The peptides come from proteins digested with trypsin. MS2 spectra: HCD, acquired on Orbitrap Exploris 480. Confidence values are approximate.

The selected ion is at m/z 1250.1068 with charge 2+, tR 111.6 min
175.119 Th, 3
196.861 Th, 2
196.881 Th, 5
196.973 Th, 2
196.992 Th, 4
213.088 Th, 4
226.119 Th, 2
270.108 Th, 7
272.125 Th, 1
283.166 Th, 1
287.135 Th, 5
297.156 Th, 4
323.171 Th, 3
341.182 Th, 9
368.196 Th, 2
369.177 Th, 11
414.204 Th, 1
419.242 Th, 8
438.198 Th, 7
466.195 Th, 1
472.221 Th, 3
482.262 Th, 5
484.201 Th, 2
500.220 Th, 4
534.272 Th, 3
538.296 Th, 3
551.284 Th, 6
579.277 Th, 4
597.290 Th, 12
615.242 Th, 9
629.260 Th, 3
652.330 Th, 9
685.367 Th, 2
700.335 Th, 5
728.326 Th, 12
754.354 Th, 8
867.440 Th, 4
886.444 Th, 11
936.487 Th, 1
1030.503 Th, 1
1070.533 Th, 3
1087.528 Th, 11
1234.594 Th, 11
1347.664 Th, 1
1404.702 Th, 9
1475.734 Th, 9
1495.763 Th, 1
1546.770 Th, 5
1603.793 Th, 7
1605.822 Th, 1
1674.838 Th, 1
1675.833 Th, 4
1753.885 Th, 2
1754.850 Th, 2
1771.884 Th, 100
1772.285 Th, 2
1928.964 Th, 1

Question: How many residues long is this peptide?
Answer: A total of 24 residues.

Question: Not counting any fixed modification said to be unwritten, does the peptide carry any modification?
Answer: None.

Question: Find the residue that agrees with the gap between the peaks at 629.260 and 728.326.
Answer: A gap of 99.066 fits valine (V), residue mass 99.068.

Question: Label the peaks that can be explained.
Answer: 175.12 [y1], 419.24 [y3], 534.27 [y4], 754.35 [y6], 867.44 [y7], 1030.50 [y8], 1087.53 [y9], 1234.59 [y10], 1347.66 [y11], 1404.70 [y12], 1475.73 [y13], 1546.77 [y14], 1603.79 [y15], 1674.84 [y16], 1771.88 [y17], 886.44 [y17²⁺], 1070.53 [y21²⁺], 629.26 [b6], 728.33 [b7], 1753.89 [y17-H2O], 1754.85 [y17-NH3], 700.34 [a7], 213.09 [PD internal], 226.12 [PAG internal], 270.11 [PDG internal], 272.13 [DGV internal], 297.16 [PAGA internal], 368.20 [PAGAA internal], 369.18 [PDGV internal]

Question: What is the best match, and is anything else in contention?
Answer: IDMPDGVPAGAAGLFGYLGYDMIR
Probability correct: 99%

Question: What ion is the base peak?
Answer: The annotation at m/z 1771.884 is y17, which stands for the last 17 residues (PAGAAGLFGYLGYDMIR), charge 1+.

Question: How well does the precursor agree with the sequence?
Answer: Error +0.7 ppm vs. calculated m/z 1250.1060.